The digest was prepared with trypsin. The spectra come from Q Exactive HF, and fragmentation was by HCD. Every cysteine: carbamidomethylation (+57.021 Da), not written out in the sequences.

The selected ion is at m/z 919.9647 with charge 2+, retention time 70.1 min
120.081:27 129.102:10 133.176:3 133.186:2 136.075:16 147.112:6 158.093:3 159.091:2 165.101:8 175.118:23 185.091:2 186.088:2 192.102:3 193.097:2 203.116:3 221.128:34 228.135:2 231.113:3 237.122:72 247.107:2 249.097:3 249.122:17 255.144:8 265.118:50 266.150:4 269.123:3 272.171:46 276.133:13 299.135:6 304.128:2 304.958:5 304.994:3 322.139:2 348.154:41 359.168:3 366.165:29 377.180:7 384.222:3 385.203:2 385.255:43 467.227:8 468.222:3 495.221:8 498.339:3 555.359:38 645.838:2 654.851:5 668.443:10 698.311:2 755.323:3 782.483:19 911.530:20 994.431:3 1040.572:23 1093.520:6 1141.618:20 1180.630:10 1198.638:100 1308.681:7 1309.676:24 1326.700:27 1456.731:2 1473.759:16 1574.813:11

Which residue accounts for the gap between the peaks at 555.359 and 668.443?
Between the peaks lies a gap of 113.084, matching leucine or isoleucine (L/I), for which the residue mass is 113.084.

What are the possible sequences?
TYTFQGTEENIGILPR
Estimated confidence: 99%
Next best: none

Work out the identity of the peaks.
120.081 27 imm F
129.102 10 none
133.176 3 none
133.186 2 none
136.075 16 imm Y
147.112 6 none
158.093 3 y1-NH3
159.091 2 none
165.101 8 none
175.118 23 y1
185.091 2 none
186.088 2 internal-QG
192.102 3 none
193.097 2 none
203.116 3 none
221.128 34 internal-TF-CO
228.135 2 internal-NI
231.113 3 internal-TF-H2O
237.122 72 a2
247.107 2 b2-H2O
249.097 3 none
249.122 17 internal-TF
255.144 8 y2-NH3
265.118 50 b2
266.150 4 none
269.123 3 none
272.171 46 y2
276.133 13 internal-FQ
299.135 6 none
304.128 2 none
304.958 5 none
304.994 3 none
322.139 2 none
348.154 41 b3-H2O
359.168 3 internal-TFQ-H2O
366.165 29 b3
377.180 7 internal-TFQ
384.222 3 none
385.203 2 none
385.255 43 y3
467.227 8 none
468.222 3 none
495.221 8 b4-H2O
498.339 3 y4
555.359 38 y5
645.838 2 none
654.851 5 y12-H2O 2+
668.443 10 y6
698.311 2 b6
755.323 3 none
782.483 19 y7
911.530 20 y8
994.431 3 none
1040.572 23 y9
1093.520 6 none
1141.618 20 y10
1180.630 10 y11-H2O
1198.638 100 y11
1308.681 7 y12-H2O
1309.676 24 y12-NH3
1326.700 27 y12
1456.731 2 y13-NH3
1473.759 16 y13
1574.813 11 y14